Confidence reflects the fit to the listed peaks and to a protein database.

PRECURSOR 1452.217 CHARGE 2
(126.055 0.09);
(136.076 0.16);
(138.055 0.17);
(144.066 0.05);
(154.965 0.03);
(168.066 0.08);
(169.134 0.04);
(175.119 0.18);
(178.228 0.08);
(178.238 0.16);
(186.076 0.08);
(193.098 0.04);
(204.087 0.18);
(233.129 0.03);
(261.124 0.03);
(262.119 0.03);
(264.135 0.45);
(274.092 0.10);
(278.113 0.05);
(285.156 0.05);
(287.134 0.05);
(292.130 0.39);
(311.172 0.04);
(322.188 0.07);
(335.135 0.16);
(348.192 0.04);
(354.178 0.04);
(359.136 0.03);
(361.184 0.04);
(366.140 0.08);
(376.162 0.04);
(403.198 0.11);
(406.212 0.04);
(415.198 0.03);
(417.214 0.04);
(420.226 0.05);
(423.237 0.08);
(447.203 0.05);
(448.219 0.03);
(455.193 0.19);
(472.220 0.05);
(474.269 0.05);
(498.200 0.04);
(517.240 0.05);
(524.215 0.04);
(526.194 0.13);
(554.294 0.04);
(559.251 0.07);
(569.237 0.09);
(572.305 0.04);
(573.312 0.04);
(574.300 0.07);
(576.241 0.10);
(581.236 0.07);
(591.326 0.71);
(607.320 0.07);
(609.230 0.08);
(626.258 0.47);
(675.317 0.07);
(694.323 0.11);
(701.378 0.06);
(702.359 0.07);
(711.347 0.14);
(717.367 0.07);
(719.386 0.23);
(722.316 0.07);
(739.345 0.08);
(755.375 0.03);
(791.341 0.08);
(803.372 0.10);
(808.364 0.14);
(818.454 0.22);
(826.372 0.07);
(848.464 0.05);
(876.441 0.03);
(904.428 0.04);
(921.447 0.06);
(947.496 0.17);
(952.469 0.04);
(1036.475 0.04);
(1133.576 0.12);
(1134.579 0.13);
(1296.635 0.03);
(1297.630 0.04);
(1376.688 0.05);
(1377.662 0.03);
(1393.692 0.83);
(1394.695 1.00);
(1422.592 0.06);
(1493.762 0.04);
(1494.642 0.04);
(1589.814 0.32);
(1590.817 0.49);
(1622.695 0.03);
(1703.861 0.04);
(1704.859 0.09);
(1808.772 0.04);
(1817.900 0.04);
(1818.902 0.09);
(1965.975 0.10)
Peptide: (cam)-AYYNGISLFNNPVPYWEVQPATFR 75%
Peak annotations: y1 +R at 175.119, y2 +F at 322.188, y3 +T at 423.237, y5 +PA at 591.326, y6 +Q at 719.386, y7 +V at 818.454, y8 +E at 947.496, y9 +W at 1133.576, y10 +Y at 1296.635, y11 +P at 1393.692, y13 +PV at 1589.814, y14 +N at 1703.861, y15 +N at 1817.900, b2 +(cam)-AY at 292.130, b3 +Y at 455.193, b4 +N at 569.237, b5 +G at 626.258, b6 +I at 739.345, b7 +S at 826.372, y3-NH3 at 406.212, y5-H2O at 573.312, y5-NH3 at 574.300, y6-H2O at 701.378, y6-NH3 at 702.359, b5-NH3 at 609.230, b6-NH3 at 722.316, b7-H2O at 808.364, b8-H2O at 921.447, a2 at 264.135, a6 at 711.347, int. PY-CO at 233.129, int. PY at 261.124, int. FN at 262.119, int. YN at 278.113, int. NGI at 285.156, int. NPV at 311.172, int. YNG at 335.135, int. SLF at 348.192, int. FNN at 376.162, int. WEV at 415.198, int. PATF at 417.214, int. PYW at 447.203, int. YNGI at 448.219, int. YYNG at 498.200, int. PYWEV at 675.317, int. PYWEVQ at 803.372, immonium Y at 136.076, y9 M+1 at 1134.579, y10 M+1 at 1297.630, y11 M+1 at 1394.695, y13 M+1 at 1590.817, y15 M+1 at 1818.902

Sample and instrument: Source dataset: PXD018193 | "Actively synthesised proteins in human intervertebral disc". Organism of origin: Homo sapiens. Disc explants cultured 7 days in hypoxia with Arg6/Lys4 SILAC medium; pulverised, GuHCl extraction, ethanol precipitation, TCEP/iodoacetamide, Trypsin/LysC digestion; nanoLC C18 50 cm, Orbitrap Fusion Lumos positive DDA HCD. Proteins were proteolysed with trypsin. MS instrument: Orbitrap Fusion Lumos | fragmentation: HCD.